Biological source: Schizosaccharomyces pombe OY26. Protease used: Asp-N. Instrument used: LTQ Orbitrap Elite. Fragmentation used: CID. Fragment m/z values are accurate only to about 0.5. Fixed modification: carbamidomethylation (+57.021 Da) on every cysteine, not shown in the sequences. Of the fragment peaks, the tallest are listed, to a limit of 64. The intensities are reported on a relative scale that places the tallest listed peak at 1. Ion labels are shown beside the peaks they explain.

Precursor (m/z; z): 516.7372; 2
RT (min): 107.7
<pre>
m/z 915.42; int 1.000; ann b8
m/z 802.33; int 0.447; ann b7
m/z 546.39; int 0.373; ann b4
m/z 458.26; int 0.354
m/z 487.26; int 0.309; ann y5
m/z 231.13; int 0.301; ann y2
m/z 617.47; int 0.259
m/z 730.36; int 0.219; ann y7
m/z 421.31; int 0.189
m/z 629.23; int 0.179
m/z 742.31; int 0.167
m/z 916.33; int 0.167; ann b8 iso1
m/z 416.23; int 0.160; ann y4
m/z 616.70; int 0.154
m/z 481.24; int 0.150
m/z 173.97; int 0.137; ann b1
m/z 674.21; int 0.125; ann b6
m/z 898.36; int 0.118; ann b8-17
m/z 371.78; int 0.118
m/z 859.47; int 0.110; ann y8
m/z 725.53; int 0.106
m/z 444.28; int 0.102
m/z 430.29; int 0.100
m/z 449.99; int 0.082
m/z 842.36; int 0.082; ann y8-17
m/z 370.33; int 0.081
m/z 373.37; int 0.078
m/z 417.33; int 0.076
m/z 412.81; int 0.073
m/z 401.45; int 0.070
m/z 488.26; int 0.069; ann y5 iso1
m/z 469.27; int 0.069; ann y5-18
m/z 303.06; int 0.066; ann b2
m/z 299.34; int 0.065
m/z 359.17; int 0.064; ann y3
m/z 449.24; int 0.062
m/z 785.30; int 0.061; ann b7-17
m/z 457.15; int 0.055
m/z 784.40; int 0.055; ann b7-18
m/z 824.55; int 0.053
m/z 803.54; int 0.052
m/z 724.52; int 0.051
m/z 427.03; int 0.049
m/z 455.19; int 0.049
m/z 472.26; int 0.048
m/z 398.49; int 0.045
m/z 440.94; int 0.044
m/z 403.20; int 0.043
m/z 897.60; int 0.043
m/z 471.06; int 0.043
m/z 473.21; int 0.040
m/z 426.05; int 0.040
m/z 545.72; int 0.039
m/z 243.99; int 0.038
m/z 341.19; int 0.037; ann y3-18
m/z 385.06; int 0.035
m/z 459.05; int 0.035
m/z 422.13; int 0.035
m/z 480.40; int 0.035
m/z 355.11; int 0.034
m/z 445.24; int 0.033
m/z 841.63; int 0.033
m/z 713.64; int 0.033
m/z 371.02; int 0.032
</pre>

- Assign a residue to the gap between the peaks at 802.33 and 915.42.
  It works out to 113.09, which fits leucine or isoleucine (L/I) (residue mass 113.08).

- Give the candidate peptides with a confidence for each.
  [Acetyl]-MENEAGQLV, high